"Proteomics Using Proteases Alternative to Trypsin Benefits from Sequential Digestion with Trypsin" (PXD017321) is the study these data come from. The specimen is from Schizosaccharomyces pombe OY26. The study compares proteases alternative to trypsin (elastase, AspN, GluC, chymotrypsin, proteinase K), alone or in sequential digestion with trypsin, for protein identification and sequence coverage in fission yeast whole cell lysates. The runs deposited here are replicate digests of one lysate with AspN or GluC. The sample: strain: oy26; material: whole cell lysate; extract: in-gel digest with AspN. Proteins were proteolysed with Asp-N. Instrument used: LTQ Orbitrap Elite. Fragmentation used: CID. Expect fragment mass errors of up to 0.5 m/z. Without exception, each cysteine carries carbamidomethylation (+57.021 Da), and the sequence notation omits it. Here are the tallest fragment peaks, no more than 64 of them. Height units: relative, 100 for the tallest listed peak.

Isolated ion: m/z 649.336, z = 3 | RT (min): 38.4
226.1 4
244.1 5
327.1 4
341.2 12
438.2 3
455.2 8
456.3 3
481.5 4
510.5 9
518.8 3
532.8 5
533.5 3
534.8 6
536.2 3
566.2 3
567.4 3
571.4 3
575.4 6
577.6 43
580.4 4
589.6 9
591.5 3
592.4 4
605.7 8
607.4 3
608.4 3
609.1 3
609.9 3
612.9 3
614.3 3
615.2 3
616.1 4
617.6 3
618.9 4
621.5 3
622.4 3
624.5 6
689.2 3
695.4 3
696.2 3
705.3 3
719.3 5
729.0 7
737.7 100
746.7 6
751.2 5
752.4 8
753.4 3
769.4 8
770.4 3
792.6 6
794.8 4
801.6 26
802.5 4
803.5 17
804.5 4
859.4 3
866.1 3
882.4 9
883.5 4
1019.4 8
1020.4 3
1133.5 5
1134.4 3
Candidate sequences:
1) TDKKPEVEHLQGENPPK: 0.99
Formula: C84H136N24O29
Theoretical neutral mass: 1944.9905 Da
Matched intensity: 64%
Bond coverage: 10 of 16
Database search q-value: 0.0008
Species: Schizosaccharomyces pombe
Measured neutral mass: 1944.986 Da
Termini: one end was not made by the enzyme
Order not fixed by the main ion series: T1-D2, P5-E6, V7-E8, Q11-E13, P16-K17
What each peak is: 244.1: y2, 327.1: b3-H2O, 341.2: y3, 438.2: y4-NH3, 455.2: y4, 510.5: y9²⁺, 532.8: b9²⁺, 577.6: y15³⁺, 589.6: b10²⁺, 624.5: y11²⁺, 737.7: y13²⁺, 752.4: y7-NH3, 753.4: y7-NH3 13C, 769.4: y7, 801.6: y14²⁺, 803.5: b14²⁺, 882.4: y8, 883.5: y8 13C, 1019.4: y9, 1020.4: y9 13C